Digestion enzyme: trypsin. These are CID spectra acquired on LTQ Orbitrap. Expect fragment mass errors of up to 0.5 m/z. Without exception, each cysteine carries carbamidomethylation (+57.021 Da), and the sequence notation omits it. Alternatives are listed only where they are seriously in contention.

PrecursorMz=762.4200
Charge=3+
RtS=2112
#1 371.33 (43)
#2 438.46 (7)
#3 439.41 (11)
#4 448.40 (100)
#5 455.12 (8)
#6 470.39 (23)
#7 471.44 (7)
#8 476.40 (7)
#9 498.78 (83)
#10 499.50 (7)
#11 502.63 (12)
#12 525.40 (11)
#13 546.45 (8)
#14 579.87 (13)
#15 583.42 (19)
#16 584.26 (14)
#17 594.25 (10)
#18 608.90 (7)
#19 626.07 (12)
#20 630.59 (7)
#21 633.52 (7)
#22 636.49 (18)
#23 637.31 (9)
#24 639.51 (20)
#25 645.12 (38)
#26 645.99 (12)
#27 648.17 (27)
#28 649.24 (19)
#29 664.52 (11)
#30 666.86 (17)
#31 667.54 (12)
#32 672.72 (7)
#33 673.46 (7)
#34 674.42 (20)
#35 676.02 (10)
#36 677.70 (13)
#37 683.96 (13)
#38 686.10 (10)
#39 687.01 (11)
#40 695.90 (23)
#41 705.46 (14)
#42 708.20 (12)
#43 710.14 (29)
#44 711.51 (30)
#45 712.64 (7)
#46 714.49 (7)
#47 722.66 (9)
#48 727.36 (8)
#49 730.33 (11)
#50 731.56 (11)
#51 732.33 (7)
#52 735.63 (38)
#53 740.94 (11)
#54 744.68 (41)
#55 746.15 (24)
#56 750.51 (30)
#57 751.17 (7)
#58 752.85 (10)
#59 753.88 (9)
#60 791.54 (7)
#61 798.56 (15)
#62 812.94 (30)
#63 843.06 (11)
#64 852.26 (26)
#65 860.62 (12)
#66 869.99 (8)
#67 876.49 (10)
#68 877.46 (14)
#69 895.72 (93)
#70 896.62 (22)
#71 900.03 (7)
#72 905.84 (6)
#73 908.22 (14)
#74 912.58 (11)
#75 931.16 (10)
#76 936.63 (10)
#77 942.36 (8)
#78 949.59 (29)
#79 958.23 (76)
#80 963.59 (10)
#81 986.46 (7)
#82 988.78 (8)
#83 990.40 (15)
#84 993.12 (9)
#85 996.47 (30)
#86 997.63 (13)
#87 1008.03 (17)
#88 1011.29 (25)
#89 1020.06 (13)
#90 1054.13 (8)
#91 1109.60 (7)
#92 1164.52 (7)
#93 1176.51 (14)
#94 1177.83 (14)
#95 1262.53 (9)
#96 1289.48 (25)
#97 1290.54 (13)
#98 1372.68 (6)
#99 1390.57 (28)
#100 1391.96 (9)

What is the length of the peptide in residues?
Its length is 21 residues.

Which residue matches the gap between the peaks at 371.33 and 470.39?
The gap comes to 99.06. The residue that fits is valine (V), residue mass 99.07.

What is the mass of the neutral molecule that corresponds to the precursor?
2284.238 Da, obtained as 3 × (m/z − 1.00728).

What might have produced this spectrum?
VFSDVEEEKILTPSGALVVPR
Confidence: high, 99%
Other contenders: none found

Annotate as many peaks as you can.
y3 (371.33) | y9^2 (448.40) | y4 (470.39) | y4 iso1 (471.44) | y10^2 (498.78) | y5 (583.42) | y6-18 or b11-18^2 (636.49) | b11^2 (645.12) | y13^2 (676.02) | b12^2 (695.90) | y7 (711.51) | y7 iso1 (712.64) | b13-18^2 (735.63) | b13^2 (744.68) | y8 (798.56) | b16^2 (852.26) | y9 (895.72) | y9 iso1 (896.62) | b18^2 (958.23) | y10 (996.47) | y10 iso1 (997.63) | y19^2 (1020.06) | y11 (1109.60) | b10 (1176.51) | b12-18 (1372.68)